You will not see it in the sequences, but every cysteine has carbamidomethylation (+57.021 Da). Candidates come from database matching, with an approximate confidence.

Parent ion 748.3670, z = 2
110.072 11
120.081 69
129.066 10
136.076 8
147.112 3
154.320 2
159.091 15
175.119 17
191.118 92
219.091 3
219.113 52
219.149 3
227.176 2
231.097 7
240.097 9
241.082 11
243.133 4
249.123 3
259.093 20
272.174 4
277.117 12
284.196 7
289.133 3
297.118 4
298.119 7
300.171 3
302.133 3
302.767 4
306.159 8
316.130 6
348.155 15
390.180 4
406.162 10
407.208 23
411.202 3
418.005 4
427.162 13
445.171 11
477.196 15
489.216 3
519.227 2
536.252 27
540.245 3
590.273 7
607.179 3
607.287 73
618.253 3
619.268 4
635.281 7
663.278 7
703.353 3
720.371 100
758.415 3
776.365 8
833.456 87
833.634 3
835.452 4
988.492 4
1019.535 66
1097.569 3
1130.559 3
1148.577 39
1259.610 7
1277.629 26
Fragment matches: [(175.119, "y1"), (306.159, "y2"), (407.208, "y3"), (536.252, "y4"), (607.287, "y5"), (720.371, "y6"), (833.456, "y7"), (1019.535, "y8"), (1148.577, "y9"), (1277.629, "y10"), (219.113, "b2"), (348.155, "b3"), (477.196, "b4"), (663.278, "b5"), (776.365, "b6"), (289.133, "y2-NH3"), (390.180, "y3-NH3"), (519.227, "y4-NH3"), (1130.559, "y9-H2O"), (1259.610, "y10-H2O"), (191.118, "a2"), (635.281, "a5"), (227.176, "int LL"), (231.097, "int ET"), (241.082, "int EE-H2O"), (249.123, "int FE-CO"), (259.093, "int EE"), (272.174, "int WL-CO"), (277.117, "int FE"), (298.119, "int EW-H2O"), (300.171, "int WL"), (302.133, "int AET"), (316.130, "int EW"), (406.162, "int FEE"), (427.162, "int EEW-H2O"), (445.171, "int EEW"), (120.081, "F immonium"), (159.091, "W immonium")]
Putative peptide: AFEEWLLAETMR (confidence 99%)
Modified residues: none
Formula: C68H102N16O20S
Theoretical neutral mass: 1494.7177 Da
Mass error: +1.2 ppm
Share of listed intensity explained: 88%
Bond coverage: 10 of 11
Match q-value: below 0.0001
Source protein: Alpha-actinin, sarcomeric (Actn, P18091)
Residues: 409-420
Residues whose order the peaks leave open: A1-F2

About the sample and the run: The sample analysed here came from Drosophila melanogaster. Sample conditions: material: flight muscle. The proteins had been digested by trypsin. Run on Q Exactive HF, fragmented with HCD.